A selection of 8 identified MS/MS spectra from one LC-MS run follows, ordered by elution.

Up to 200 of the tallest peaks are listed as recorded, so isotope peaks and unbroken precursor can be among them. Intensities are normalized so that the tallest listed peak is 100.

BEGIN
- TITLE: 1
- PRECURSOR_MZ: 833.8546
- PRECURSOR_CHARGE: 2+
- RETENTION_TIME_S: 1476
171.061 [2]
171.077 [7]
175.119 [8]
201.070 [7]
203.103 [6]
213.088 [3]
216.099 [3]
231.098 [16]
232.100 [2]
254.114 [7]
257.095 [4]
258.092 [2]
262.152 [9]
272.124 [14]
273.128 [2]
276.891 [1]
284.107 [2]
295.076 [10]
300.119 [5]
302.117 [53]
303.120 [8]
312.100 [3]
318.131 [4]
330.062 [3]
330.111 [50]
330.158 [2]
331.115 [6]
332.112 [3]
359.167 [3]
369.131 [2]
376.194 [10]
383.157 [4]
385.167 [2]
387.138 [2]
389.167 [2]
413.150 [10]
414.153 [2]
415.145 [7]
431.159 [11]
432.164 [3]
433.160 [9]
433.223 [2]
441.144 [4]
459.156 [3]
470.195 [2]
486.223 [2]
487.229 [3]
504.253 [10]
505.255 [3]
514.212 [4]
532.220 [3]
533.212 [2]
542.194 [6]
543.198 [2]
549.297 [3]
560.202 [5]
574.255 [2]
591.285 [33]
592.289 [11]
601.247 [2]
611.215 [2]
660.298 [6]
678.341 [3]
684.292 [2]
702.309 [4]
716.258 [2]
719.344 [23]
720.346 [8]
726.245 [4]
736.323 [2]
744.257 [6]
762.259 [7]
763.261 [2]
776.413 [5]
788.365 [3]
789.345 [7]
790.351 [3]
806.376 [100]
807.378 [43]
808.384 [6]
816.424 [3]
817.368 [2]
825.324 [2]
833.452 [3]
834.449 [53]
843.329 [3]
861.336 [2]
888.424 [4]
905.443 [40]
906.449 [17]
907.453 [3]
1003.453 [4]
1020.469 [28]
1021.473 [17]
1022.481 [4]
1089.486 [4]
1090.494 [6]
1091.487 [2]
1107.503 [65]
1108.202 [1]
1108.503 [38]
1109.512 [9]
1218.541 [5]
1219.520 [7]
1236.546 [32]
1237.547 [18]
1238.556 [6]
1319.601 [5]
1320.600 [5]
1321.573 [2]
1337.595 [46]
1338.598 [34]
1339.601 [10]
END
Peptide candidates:
* TC[+125.0477]TESDVSQSQNSR | probable
Protein match: Protein phosphatase EYA4 (EYA4, O95677)
Neutral mass: 1665.695 Da
Identified fragments: y1 = 175.12 | y2 = 262.15 | y3 = 376.19 | y4 = 504.25 | y5 = 591.29 | y6 = 719.34 | y7 = 806.38 | y8 = 905.44 | y9 = 1020.47 | y10 = 1107.50 | y11 = 1236.55 | y12 = 1337.60 | b2 = 330.11 | b3 = 431.16 | b4 = 560.20 | b6 = 762.26 | b7 = 861.34 | y3-17 = 359.17 | y4-17 = 487.23 | y5-17 = 574.26 | y7-18 = 788.37 | y7-17 = 789.35 | y8-17 = 888.42 | y9-17 = 1003.45 | y10-18 = 1089.49 | y11-18 = 1218.54 | y11-17 = 1219.52 | y12-18(2+) = 660.30 | b2-18 = 312.10 | b3-18 = 413.15 | b4-18 = 542.19 | b6-18 = 744.26 | a2 = 302.12 | internal TE-28 = 203.10 | internal TE-18 = 213.09 | internal SQ = 216.10 | internal TE = 231.10 | internal TES-18 = 300.12 | internal TES = 318.13 | internal ESD = 332.11 | internal SDVS = 389.17 | internal TESD = 433.16 | internal C[+125.0477]TE-18 = 441.14 | internal C[+125.0477]TE = 459.16 | internal TE iso1 = 232.10 | a2 iso1 = 303.12 | b2 iso1 = 331.12 | b3-18 iso1 = 414.15 | b3 iso1 = 432.16 | y4 iso1 = 505.26 | b4-18 iso1 = 543.20 | y5 iso1 = 592.29 | y6 iso1 = 720.35 | b6 iso1 = 763.26 | y7-17 iso1 = 790.35 | y7 iso1 = 807.38 | y7 iso2 = 808.38 | y8 iso1 = 906.45 | y8 iso2 = 907.45 | y9 iso1 = 1021.47 | y9 iso2 = 1022.48 | y10 iso1 = 1108.50 | y10 iso2 = 1109.51 | y11 iso1 = 1237.55 | y11 iso2 = 1238.56 | y12 iso1 = 1338.60 | y12 iso2 = 1339.60

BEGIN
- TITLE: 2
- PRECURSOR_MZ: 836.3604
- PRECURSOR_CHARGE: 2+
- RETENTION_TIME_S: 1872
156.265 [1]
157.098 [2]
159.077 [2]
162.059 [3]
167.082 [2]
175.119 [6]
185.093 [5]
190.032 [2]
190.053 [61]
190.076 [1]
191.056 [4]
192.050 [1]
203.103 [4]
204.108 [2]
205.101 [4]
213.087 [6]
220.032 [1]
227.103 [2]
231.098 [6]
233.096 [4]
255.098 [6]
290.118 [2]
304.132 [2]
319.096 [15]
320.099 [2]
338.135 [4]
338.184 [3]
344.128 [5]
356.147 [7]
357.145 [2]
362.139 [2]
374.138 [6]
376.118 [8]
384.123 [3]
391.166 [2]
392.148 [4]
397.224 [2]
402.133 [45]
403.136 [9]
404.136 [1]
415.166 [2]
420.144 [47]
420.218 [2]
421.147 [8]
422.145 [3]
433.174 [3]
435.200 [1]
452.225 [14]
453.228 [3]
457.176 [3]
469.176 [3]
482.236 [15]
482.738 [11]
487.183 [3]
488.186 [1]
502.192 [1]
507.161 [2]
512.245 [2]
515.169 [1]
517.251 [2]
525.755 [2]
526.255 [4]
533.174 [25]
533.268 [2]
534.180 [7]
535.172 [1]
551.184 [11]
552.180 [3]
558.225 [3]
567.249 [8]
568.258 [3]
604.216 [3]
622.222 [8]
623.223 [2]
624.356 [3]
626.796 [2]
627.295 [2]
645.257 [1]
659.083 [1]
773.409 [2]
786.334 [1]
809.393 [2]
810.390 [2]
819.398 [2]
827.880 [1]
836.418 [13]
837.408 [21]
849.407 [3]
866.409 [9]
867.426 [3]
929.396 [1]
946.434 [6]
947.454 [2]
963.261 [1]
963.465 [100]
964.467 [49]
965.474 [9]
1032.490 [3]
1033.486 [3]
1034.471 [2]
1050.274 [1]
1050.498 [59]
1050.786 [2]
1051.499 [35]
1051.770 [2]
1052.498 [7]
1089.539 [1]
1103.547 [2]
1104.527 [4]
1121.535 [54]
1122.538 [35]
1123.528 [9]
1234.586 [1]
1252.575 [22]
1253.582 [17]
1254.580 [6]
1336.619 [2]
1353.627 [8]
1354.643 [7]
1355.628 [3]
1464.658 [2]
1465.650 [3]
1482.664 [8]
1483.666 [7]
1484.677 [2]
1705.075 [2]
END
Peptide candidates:
* [+42.0106]-M[+15.9949]ETMASPGK[+114.0429]DNYR | confident
Modified residues: acetylation on the N-terminus, oxidation on M1 and a diglycine remnant of ubiquitin on K9
Formula: C67H106N20O26S2
Calculated mass: 1670.7029 Da
Protein match: Importin subunit alpha-7 (KPNA6, O60684)
Neutral mass: 1670.706 Da
Identified fragments: y1 = 175.12 | y2 = 338.18 | y3 = 452.23 | y4 = 567.25 | y5 = 809.39 | y6 = 866.41 | y7 = 963.47 | y7(2+) = 482.24 | y8 = 1050.50 | y8(2+) = 525.76 | y9 = 1121.54 | y10 = 1252.58 | y10(2+) = 626.80 | y11 = 1353.63 | y12 = 1482.66 | b1 = 190.05 | b2 = 319.10 | b3 = 420.14 | b4 = 551.18 | b5 = 622.22 | y3-17 = 435.20 | y7-17 = 946.43 | y8-18 = 1032.49 | y12-18 = 1464.66 | y12-17 = 1465.65 | b2-64 = 255.10 | b3-64 = 356.15 | b3-18 = 402.13 | b4-64 = 487.18 | b4-18 = 533.17 | b5-64 = 558.23 | b5-18 = 604.22 | b6-64 = 645.26 | a1 = 162.06 | a3 = 392.15 | internal SP-28 = 157.10 | internal AS = 159.08 | internal SP-18 = 167.08 | internal SP = 185.09 | internal ET-28 = 203.10 | internal TM-28 = 205.10 | internal ET-18 = 213.09 | internal ET = 231.10 | internal TM = 233.10 | internal MAS = 290.12 | internal TMA = 304.13 | internal ETM-18 = 344.13 | internal ETM = 362.14 | internal TMAS = 391.17 | internal ETMA = 433.17 | internal PGK[+114.0429]D = 512.25 | b1 iso1 = 191.06 | internal ET-28 iso1 = 204.11 | b2 iso1 = 320.10 | b3-18 iso1 = 403.14 | b3-18 iso2 = 404.14 | b3 iso1 = 421.15 | y3 iso1 = 453.23 | y7(2+) iso1 = 482.74 | b4-64 iso1 = 488.19 | b4-18 iso1 = 534.18 | y4 iso1 = 568.26 | b5 iso1 = 623.22 | y10(2+) iso1 = 627.30 | y5 iso1 = 810.39 | y7 iso1 = 964.47 | y7 iso2 = 965.47 | y8-18 iso1 = 1033.49 | y8 iso1 = 1051.50 | y8 iso2 = 1052.50 | y9 iso1 = 1122.54 | y10 iso1 = 1253.58 | y10 iso2 = 1254.58 | y12 iso1 = 1483.67 | y12 iso2 = 1484.68

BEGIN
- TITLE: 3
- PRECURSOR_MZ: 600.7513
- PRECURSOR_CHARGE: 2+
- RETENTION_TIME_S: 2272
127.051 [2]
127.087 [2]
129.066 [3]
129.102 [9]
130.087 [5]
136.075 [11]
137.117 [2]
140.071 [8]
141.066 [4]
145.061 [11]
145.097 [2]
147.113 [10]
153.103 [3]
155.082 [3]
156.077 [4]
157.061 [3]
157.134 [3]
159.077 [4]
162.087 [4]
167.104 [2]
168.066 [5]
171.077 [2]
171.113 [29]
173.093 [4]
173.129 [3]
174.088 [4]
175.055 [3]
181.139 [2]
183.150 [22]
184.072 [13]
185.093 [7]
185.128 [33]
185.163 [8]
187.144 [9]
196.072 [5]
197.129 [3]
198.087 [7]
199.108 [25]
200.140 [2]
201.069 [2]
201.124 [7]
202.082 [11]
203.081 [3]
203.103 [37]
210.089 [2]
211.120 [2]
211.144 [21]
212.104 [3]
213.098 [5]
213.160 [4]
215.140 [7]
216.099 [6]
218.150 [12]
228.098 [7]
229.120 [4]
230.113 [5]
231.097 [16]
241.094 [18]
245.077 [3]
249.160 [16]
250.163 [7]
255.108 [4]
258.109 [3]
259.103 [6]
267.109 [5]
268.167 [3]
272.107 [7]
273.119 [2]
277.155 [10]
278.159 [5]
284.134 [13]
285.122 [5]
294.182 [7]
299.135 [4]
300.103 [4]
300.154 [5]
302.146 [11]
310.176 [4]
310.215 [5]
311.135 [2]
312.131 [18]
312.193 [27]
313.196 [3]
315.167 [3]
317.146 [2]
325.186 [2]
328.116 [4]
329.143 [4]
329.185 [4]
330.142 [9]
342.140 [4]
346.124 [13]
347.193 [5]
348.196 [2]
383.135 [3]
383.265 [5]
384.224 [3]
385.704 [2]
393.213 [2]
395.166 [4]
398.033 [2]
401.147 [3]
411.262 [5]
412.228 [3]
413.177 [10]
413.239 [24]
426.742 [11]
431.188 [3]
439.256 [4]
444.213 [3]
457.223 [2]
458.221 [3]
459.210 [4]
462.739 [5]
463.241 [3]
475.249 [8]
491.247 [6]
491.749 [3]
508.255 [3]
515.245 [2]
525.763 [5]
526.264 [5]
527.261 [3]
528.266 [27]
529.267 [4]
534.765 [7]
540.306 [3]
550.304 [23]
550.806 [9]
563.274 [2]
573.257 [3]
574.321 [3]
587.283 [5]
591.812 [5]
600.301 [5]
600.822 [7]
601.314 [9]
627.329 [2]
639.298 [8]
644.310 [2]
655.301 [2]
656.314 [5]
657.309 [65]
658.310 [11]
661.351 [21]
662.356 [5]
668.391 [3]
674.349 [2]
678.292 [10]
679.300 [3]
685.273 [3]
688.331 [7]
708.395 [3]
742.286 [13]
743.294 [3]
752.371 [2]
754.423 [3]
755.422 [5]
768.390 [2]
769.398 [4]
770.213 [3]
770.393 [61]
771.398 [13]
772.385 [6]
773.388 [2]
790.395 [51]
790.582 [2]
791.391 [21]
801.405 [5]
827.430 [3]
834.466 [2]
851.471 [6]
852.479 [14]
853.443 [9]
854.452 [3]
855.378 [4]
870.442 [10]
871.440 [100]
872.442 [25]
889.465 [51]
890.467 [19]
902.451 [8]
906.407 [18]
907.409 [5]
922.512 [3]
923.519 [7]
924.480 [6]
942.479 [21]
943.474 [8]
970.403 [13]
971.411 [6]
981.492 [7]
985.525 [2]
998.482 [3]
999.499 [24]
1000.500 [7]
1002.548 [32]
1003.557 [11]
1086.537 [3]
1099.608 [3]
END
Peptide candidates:
* TEDLGC[+125.0477]M[+15.9949]YK | probable
Protein match: Cullin-3 (CUL3, Q13618)
Neutral mass: 1199.488 Da
Identified fragments: y1 = 147.11 | y2 = 310.18 | y4 = 685.27 | y5 = 742.29 | y6 = 855.38 | y7 = 970.40 | b2 = 231.10 | b3 = 346.12 | b4 = 459.21 | y1-18 = 129.10 | y1-17 = 130.09 | y3-64 = 393.21 | y5-64 = 678.29 | y7-64 = 906.41 | b3-18 = 328.12 | a2 = 203.10 | Imm-Y = 136.08 | y5-64 iso1 = 679.30 | y5 iso1 = 743.29 | y7-64 iso1 = 907.41 | y7 iso1 = 971.41
Further peaks fit a co-eluting peptide: TPLVESVQEAK, charge 2, m/z 600.83; its peaks: b2 = 199.11 | y2 = 218.15 | b3 = 312.19 | y3 = 347.19 | b4 = 411.26 | y4 = 475.25 | b5 = 540.31 | y5 = 574.32 | y6 = 661.35 | y7 = 790.40 | y8 = 889.47 | y9 = 1002.55

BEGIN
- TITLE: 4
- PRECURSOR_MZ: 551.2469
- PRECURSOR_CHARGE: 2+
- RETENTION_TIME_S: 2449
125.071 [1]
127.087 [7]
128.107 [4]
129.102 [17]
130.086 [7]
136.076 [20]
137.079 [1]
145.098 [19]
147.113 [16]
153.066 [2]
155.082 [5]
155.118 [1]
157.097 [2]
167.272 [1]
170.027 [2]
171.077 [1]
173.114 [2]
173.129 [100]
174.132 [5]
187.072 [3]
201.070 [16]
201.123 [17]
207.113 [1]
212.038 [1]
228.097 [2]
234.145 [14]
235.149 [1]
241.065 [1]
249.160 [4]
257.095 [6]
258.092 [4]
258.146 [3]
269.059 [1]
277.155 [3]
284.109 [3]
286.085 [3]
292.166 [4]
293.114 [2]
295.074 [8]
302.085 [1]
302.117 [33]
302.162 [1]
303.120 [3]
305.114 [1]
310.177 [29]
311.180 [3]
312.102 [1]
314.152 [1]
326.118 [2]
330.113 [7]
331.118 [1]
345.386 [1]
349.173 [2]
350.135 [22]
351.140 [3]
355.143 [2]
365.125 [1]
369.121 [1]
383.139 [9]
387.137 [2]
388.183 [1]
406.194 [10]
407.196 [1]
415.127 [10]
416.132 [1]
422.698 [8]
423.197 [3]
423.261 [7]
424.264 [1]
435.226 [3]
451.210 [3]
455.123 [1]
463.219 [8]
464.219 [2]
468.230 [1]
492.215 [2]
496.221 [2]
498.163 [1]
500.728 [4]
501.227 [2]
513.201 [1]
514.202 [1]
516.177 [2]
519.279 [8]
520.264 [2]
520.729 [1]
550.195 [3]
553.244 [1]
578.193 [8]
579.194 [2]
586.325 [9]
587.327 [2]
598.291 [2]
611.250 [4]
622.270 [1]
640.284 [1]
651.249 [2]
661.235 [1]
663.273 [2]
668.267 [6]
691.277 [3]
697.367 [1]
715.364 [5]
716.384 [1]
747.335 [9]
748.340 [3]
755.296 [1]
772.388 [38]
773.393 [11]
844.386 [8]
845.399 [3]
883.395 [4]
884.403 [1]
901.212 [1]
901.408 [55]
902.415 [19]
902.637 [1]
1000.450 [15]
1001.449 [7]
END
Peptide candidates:
* TC[+125.0477]GEYIYK | probable
Protein match: Splicing factor YJU2 (YJU2, Q9BW85)
Neutral mass: 1100.479 Da
Identified fragments: y1 = 147.11 | y2 = 310.18 | y3 = 423.26 | y4 = 586.33 | y5 = 715.36 | y6 = 772.39 | y7 = 1000.45 | y7(2+) = 500.73 | b2 = 330.11 | b3 = 387.14 | b4 = 516.18 | y1-18 = 129.10 | y1-17 = 130.09 | y2-18 = 292.17 | y5-18 = 697.37 | y7-17(2+) = 492.22 | b2-18 = 312.10 | b3-18 = 369.12 | b4-18 = 498.16 | b5-18 = 661.24 | a2 = 302.12 | internal GEY = 350.14 | internal C[+125.0477]GE = 415.13 | internal GEYI = 463.22 | internal C[+125.0477]GEY = 578.19 | Imm-Y = 136.08 | Imm-Y iso1 = 137.08 | a2 iso1 = 303.12 | y2 iso1 = 311.18 | b2 iso1 = 331.12 | internal GEY iso1 = 351.14 | internal C[+125.0477]GE iso1 = 416.13 | y3 iso1 = 424.26 | internal GEYI iso1 = 464.22 | y7(2+) iso1 = 501.23 | internal C[+125.0477]GEY iso1 = 579.19 | y4 iso1 = 587.33 | y6 iso1 = 773.39 | y7 iso1 = 1001.45

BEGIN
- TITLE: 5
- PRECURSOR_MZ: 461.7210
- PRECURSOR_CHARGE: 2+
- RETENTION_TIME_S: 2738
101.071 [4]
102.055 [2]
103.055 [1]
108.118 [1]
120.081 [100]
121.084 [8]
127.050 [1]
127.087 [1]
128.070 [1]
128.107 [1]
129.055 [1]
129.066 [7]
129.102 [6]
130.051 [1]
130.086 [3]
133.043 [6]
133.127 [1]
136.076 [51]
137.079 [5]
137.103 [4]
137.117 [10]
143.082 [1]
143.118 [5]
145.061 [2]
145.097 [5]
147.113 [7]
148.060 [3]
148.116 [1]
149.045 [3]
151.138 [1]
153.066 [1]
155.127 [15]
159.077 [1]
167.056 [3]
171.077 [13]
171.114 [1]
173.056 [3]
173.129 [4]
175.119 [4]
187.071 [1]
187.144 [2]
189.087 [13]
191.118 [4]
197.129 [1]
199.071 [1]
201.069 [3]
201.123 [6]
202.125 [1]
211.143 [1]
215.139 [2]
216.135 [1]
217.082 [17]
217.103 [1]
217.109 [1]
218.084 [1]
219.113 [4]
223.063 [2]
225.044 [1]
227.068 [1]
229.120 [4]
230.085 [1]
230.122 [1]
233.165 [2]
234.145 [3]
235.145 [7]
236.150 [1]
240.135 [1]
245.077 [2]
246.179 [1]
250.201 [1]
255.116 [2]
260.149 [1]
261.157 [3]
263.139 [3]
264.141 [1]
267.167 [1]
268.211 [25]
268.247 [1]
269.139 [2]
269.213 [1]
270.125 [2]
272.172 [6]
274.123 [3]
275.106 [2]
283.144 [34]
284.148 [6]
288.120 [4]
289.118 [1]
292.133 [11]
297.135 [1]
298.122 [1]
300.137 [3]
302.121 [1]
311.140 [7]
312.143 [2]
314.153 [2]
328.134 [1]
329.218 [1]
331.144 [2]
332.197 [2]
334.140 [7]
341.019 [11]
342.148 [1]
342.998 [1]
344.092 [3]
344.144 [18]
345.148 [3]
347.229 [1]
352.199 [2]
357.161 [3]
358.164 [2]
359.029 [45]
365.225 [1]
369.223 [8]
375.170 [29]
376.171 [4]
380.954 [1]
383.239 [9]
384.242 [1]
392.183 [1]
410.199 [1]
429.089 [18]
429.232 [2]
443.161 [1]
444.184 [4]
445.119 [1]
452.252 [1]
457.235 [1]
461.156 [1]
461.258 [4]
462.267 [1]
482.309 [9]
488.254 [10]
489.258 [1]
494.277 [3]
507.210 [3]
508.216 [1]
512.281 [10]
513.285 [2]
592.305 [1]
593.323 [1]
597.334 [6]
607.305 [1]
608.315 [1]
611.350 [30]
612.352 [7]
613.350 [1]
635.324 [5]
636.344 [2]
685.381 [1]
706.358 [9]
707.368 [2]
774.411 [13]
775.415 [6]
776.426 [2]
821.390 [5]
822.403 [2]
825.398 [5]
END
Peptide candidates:
* TDAFIC[+125.0477]K | probable
Protein match: U6 snRNA (guanine-N(2))-methyltransferase THUMPD2 (THUMPD2, Q9BTF0)
Neutral mass: 921.427 Da
Identified fragments: y1 = 147.11 | y2 = 375.17 | y3 = 488.25 | y4 = 635.32 | y5 = 706.36 | y6 = 821.39 | b2 = 217.08 | b3 = 288.12 | y1-18 = 129.10 | y1-17 = 130.09 | y2-18 = 357.16 | b2-18 = 199.07 | a2 = 189.09 | internal AFI = 332.20 | internal DAF = 334.14 | Imm-F = 120.08 | Imm-F iso1 = 121.08 | y1 iso1 = 148.12 | b2 iso1 = 218.08 | y2 iso1 = 376.17 | y3 iso1 = 489.26 | y5 iso1 = 707.37

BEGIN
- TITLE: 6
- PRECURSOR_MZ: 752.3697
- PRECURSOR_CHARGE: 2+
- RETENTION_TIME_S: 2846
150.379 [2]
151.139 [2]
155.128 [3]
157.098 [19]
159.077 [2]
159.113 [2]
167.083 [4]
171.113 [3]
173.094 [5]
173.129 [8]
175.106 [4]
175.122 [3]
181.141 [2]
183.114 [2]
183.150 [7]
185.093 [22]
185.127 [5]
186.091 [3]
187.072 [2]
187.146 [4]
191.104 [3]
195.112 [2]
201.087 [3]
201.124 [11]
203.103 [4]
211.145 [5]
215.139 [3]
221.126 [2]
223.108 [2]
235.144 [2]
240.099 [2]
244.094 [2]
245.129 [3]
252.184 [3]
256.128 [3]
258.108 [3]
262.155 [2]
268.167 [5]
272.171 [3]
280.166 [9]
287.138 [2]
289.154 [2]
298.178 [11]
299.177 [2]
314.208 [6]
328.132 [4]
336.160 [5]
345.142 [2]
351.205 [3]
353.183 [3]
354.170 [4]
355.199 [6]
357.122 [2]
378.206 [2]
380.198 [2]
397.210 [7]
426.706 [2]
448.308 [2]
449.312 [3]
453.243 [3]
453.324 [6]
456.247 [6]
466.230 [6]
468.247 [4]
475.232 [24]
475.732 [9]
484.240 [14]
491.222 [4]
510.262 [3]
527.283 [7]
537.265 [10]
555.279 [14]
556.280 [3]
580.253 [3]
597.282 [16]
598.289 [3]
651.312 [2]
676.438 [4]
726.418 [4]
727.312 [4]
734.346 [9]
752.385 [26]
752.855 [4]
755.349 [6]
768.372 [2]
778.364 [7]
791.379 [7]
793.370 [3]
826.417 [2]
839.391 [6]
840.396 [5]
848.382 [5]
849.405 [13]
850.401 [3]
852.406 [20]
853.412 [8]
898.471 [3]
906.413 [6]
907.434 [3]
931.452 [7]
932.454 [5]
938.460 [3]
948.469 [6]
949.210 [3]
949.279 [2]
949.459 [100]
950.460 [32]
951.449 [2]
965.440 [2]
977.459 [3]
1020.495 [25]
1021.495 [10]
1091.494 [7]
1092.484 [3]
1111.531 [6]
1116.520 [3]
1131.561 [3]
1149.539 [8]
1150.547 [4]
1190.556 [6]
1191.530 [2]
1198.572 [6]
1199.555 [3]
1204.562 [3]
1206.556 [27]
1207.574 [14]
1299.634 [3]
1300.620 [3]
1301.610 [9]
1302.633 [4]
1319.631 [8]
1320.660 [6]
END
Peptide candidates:
* SPLGEAPPGTPPC[+125.0477]R | probable
Protein match: Zinc finger protein 428 (ZNF428, Q96B54)
Neutral mass: 1502.725 Da
Identified fragments: y1 = 175.12 | y4 = 597.28 | y6 = 755.35 | y7 = 852.41 | y7(2+) = 426.71 | y8 = 949.46 | y8(2+) = 475.23 | y9 = 1020.50 | y10 = 1149.54 | y11 = 1206.56 | y12 = 1319.63 | b2 = 185.09 | b3 = 298.18 | b4 = 355.20 | b5 = 484.24 | b6 = 555.28 | y4-17 = 580.25 | y8-18 = 931.45 | b2-18 = 167.08 | b3-18 = 280.17 | b5-18 = 466.23 | b6-18 = 537.27 | a2 = 157.10 | a5 = 456.25 | a6 = 527.28 | internal GT = 159.08 | internal LG = 171.11 | internal EA-28 = 173.09 | internal PL-28 = 183.15 | internal GE = 187.07 | internal PP = 195.11 | internal EA = 201.09 | internal PL = 211.15 | internal GEA-18 = 240.10 | internal PGT = 256.13 | internal GEA = 258.11 | internal PLG = 268.17 | internal PPGT = 353.18 | internal PLGE = 397.21 | internal PLGEA = 468.25 | y8(2+) iso1 = 475.73 | b6 iso1 = 556.28 | y4 iso1 = 598.29 | y7 iso1 = 853.41 | y8-18 iso1 = 932.45 | y8 iso1 = 950.46 | y9 iso1 = 1021.50 | y10 iso1 = 1150.55

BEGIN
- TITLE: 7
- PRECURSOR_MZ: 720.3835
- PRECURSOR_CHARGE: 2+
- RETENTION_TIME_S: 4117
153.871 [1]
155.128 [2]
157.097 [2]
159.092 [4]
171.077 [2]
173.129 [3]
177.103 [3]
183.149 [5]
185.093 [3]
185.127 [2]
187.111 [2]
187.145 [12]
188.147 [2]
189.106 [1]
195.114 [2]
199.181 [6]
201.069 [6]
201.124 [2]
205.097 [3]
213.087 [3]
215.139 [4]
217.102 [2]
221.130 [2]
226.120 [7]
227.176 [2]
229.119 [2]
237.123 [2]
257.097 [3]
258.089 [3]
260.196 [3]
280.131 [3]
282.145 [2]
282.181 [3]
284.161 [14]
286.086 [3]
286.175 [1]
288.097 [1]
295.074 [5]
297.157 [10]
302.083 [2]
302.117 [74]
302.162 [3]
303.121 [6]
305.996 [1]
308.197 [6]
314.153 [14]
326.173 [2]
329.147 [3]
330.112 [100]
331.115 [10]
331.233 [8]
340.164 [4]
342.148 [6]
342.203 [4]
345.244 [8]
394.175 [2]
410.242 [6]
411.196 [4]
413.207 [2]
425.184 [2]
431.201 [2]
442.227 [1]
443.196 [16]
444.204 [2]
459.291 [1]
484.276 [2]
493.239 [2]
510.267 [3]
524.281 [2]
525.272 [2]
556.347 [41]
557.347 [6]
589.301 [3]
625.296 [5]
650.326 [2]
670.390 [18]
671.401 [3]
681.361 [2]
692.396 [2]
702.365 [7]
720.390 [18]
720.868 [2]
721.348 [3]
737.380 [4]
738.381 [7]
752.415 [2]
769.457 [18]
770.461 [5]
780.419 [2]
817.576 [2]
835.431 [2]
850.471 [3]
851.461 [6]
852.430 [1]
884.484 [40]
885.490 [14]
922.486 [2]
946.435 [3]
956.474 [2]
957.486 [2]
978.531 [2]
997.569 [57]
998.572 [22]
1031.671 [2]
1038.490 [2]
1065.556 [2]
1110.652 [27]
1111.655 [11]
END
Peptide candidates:
* TC[+125.0477]ILDVNPQALK | probable
Protein match: Protein PALS2 (PALS2, Q9NZW5)
Neutral mass: 1438.752 Da
Identified fragments: y2 = 260.20 | y3 = 331.23 | y4 = 459.29 | y5 = 556.35 | y6 = 670.39 | y7 = 769.46 | y8 = 884.48 | y9 = 997.57 | y10 = 1110.65 | b2 = 330.11 | b3 = 443.20 | b3-18 = 425.18 | a2 = 302.12 | internal AL = 185.13 | internal IL-28 = 199.18 | internal LD-28 = 201.12 | internal PQ = 226.12 | internal IL = 227.18 | internal LD = 229.12 | internal PQA = 297.16 | internal C[+125.0477]I-28 = 314.15 | internal DVN = 329.15 | internal NPQ = 340.16 | internal C[+125.0477]I = 342.15 | internal ILD = 342.20 | internal PQAL = 410.24 | internal NPQA = 411.20 | internal LDVN = 442.23 | a2 iso1 = 303.12 | b2 iso1 = 331.12 | y5 iso1 = 557.35 | y7 iso1 = 770.46 | y8 iso1 = 885.49 | y9 iso1 = 998.57 | y10 iso1 = 1111.66

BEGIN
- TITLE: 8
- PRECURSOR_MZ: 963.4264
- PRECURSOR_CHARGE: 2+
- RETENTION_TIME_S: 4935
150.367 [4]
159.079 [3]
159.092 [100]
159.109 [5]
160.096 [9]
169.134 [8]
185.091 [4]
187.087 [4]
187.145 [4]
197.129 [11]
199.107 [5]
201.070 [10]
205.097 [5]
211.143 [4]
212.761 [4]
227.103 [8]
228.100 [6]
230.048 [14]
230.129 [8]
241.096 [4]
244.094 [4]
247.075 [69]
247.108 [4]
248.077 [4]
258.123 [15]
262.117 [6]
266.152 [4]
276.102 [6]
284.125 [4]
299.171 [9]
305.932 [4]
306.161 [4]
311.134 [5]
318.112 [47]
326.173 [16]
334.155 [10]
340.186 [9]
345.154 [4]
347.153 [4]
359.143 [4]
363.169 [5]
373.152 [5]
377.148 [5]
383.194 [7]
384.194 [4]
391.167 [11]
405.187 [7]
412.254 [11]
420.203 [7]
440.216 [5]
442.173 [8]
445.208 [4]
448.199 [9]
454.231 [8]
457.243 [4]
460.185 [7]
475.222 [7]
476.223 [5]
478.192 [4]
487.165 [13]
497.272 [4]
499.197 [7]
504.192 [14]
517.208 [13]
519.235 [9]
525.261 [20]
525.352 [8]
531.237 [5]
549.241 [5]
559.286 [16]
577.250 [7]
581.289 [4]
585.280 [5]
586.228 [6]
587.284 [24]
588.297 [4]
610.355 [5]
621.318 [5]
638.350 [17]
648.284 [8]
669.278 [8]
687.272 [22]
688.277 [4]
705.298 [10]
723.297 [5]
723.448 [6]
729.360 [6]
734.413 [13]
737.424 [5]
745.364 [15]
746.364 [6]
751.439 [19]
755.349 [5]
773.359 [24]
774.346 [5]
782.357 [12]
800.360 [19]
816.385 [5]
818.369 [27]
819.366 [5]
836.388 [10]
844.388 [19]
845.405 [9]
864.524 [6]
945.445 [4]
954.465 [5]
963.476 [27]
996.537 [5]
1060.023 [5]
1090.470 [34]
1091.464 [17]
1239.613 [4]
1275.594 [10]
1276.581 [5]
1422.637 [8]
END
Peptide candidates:
* SGMTTGSTLPVEGGFWAC[+125.0477] | probable
Protein match: L-xylulose reductase (DCXR, Q7Z4W1)
Neutral mass: 1924.838 Da
Identified fragments: y1 = 247.08 | y2 = 318.11 | y3 = 504.19 | y9 = 1090.47 | b3 = 276.10 | b4 = 377.15 | b5 = 478.19 | b8 = 723.30 | b9 = 836.39 | b14 = 1275.59 | b4-18 = 359.14 | b5-18 = 460.19 | b6-18 = 517.21 | b8-18 = 705.30 | b9-18 = 818.37 | internal EGG = 244.09 | internal GGF = 262.12 | internal PVE = 326.17 | internal PVEG = 383.19 | internal GMTT = 391.17 | internal PVEGG = 440.22 | internal GGFW = 448.20 | internal PVEGGF = 587.28 | Imm-W = 159.09 | Imm-W iso1 = 160.10 | y1 iso1 = 248.08 | internal PVEG iso1 = 384.19 | b9-18 iso1 = 819.37 | y9 iso1 = 1091.46

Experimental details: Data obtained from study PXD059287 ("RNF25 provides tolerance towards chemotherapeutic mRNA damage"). Biological source: Homo sapiens. Sample conditions: strain: HAP1; material: cells; dose: 5 µM; time: 4 hours; extract: diGly (ubiquitin remnant) peptide enrichment. The protease here was trypsin. Mass spectrometer: Q Exactive Plus. Fragmentation method: HCD.